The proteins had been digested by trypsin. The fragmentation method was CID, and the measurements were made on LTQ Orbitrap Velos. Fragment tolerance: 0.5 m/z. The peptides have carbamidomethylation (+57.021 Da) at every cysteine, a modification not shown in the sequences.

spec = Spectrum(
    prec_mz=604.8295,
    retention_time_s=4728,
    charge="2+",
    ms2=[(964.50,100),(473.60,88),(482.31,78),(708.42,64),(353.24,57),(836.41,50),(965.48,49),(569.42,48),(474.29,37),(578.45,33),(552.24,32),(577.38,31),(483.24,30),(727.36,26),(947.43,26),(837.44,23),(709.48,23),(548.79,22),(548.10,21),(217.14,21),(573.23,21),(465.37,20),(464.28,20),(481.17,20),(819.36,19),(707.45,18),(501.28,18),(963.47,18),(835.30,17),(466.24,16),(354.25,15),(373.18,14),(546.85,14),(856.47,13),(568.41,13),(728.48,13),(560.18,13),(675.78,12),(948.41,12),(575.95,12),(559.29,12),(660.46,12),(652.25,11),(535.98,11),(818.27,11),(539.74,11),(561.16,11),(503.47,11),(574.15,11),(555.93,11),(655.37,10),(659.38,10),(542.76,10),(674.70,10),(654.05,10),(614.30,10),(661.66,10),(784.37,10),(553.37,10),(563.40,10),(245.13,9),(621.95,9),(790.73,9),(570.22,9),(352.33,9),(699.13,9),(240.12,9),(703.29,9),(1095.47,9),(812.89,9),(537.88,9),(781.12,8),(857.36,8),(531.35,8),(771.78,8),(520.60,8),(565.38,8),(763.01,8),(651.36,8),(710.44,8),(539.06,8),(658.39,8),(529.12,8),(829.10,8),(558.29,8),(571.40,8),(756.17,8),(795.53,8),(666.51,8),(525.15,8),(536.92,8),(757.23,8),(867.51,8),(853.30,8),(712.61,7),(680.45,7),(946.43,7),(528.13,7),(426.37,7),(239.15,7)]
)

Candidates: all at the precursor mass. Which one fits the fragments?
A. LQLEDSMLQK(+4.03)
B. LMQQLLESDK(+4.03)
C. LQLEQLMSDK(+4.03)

B
Counting the matched b and y ions gives 2 for A, 13 for B and 4 for C.

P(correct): 99%
Fragment matches: y3+ 353.24, y4+ 482.31, y6+ 708.42, y7+ 836.41, y8+ 964.50, y9+ 1095.47, b2+ 245.13, b3+ 373.18, b4+ 501.28, b5+ 614.30, b6+ 727.36, b7+ 856.47, y8-H2O+ 946.43, a2+ 217.14, y3+ 13C 354.25, y4+ 13C 483.24, y6+ 13C 709.48, b6+ 13C 728.48, y7+ 13C 837.44, b7+ 13C 857.36, y8+ 13C 965.48